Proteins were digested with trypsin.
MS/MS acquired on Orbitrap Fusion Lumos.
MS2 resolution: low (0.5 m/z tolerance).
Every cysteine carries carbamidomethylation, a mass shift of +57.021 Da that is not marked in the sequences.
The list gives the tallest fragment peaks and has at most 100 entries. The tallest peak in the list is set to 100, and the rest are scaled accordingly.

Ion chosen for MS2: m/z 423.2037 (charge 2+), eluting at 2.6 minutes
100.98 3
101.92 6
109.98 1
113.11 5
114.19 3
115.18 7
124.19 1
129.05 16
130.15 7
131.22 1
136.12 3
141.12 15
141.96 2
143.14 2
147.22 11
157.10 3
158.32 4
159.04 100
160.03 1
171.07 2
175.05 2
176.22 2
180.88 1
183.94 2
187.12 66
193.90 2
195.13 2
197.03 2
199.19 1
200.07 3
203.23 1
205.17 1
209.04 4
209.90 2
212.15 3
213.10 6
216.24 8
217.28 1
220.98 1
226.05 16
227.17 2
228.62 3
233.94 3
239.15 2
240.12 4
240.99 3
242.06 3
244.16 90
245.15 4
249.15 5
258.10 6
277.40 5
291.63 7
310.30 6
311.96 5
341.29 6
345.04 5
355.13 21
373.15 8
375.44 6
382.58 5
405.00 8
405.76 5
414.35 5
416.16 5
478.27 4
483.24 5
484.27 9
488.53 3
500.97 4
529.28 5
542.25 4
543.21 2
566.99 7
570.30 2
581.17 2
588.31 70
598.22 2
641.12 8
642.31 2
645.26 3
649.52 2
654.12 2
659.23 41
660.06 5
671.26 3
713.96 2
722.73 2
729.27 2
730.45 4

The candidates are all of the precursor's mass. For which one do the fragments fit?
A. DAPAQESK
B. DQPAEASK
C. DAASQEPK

Selected: C, DAASQEPK.

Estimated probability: 99%
Assignments: a2 at 159.04, y2 at 244.16, y5 at 588.31, b2 at 187.12, y6 at 659.23, y3-H2O at 355.13, y2-H2O at 226.05, y1-H2O at 129.05, y1 at 147.22, y4-NH3 at 484.27, y3 at 373.15, b3 at 258.10, b4 at 345.04, y6 M+1 at 660.06, y4-H2O at 483.24, y7 at 730.45, b3-H2O at 240.12